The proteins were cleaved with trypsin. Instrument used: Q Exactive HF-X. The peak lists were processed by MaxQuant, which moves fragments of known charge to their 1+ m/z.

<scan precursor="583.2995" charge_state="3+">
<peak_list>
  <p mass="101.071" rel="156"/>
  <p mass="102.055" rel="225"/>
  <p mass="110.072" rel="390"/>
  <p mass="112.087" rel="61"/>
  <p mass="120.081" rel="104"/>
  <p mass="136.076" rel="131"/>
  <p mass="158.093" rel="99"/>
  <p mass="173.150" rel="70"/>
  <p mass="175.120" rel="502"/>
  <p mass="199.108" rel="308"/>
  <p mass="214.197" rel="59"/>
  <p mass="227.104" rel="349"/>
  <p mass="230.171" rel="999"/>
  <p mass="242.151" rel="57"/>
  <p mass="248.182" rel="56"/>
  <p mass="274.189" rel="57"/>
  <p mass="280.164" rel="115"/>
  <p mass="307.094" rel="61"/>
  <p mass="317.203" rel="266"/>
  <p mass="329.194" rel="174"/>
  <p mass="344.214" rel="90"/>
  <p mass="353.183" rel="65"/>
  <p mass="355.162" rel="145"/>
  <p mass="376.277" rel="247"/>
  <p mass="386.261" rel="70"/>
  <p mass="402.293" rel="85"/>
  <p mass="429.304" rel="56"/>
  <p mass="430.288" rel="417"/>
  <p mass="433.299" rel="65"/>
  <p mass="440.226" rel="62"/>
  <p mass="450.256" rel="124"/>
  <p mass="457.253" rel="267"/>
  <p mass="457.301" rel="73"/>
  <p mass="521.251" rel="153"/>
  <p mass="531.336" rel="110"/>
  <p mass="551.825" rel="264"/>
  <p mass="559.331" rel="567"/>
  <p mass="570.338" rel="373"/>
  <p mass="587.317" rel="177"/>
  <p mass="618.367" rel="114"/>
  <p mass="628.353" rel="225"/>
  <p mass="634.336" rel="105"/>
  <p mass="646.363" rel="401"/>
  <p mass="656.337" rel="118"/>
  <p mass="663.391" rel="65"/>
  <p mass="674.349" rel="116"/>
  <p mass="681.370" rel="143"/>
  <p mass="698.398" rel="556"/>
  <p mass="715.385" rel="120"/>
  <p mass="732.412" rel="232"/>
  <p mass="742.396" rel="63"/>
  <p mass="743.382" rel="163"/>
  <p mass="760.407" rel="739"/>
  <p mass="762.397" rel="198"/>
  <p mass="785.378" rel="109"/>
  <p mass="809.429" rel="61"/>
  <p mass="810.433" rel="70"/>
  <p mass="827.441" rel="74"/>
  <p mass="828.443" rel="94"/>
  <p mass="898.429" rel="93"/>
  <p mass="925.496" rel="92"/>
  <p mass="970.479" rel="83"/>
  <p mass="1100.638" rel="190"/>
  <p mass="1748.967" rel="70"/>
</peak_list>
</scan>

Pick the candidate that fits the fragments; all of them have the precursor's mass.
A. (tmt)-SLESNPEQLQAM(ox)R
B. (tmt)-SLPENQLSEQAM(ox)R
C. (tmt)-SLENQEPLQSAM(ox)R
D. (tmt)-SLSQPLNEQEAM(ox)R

A, which is (tmt)-SLESNPEQLQAM(ox)R. Matching the b and y ions to the spectrum gives 9 for A, 4 for B, 4 for C and 3 for D.

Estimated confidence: secure
Fragment annotation:
y1 175.12
y4 521.25
y5 634.34
y6 762.40
b1 317.20
b2 430.29
b3 559.33
b4 646.36
b5 760.41
y1-NH3 158.09
y3-CH4SO 329.19
y4-CH4SO 457.25
y5-CH4SO 570.34
y6-CH4SO 698.40
y7-CH4SO 827.44
y8-H2O 970.48
b4-H2O 628.35
b5-H2O 742.40
b5-NH3 743.38
a2 402.29
a3 531.34
a4 618.37
a5 732.41
internal-PEQ 355.16
imm. Q 101.07
imm. E 102.06
imm. R-NH3 112.09
intact tag 230.17